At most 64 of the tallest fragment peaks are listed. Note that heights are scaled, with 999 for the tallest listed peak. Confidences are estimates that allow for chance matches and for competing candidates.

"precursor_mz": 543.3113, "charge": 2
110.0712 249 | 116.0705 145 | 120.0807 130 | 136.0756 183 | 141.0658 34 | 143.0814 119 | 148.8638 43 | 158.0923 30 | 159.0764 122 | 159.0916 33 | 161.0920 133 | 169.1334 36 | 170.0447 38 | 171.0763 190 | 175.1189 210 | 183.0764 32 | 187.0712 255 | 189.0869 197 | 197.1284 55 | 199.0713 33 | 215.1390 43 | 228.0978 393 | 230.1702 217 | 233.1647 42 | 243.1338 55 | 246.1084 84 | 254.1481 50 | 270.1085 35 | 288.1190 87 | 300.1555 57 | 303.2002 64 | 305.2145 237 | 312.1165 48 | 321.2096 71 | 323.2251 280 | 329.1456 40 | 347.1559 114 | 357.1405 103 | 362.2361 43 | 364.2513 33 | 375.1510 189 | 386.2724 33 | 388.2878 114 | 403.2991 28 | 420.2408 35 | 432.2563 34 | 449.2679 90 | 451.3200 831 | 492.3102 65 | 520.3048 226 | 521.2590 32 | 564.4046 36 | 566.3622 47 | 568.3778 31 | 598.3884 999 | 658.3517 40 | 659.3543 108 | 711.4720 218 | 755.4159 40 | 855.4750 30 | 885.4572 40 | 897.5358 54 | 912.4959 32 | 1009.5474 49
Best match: STGEIFK[TMTpro]
How sure: 95%
Alternatives: nothing close
Modified residues: a TMTpro tag on K7
Elemental formula: C43[13C]7H81N9[15N]2O15
Precursor error: -0.8 ppm
Bond coverage: 5 of 6
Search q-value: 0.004
Taxon: Mus musculus
Order not shown by the fragments: S1-T2
Assigned peaks: 120.0807 [imm(F)] | 141.0658 [TG-H2O internal] | 159.0764 [TG internal] | 161.0920 [a2] | 171.0763 [b2-H2O] | 187.0712 [GE internal] | 189.0869 [b2] | 215.1390 [EI-CO internal] | 228.0978 [b3-H2O] | 243.1338 [EI internal] | 246.1084 [b3] | 270.1085 [TGE-H2O internal] | 288.1190 [TGE internal] | 300.1555 [GEI internal] | 305.2145 [tag ion] | 347.1559 [a4] | 357.1405 [b4-H2O] | 375.1510 [b4] | 449.2679 [y5++] | 451.3200 [y1] | 598.3884 [y2] | 711.4720 [y3] | 897.5358 [y5]

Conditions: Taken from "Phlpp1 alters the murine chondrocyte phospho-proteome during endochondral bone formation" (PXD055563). Sample species: Mus musculus. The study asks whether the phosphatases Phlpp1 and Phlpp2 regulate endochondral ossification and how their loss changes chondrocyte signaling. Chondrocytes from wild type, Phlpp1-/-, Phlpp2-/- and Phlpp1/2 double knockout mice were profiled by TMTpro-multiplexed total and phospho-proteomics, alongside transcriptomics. Experimental condition: material: chondrocytes; extract: total protein (unenriched); fraction: 07. Proteolysis was carried out with trypsin. MS instrument: Orbitrap Fusion Lumos.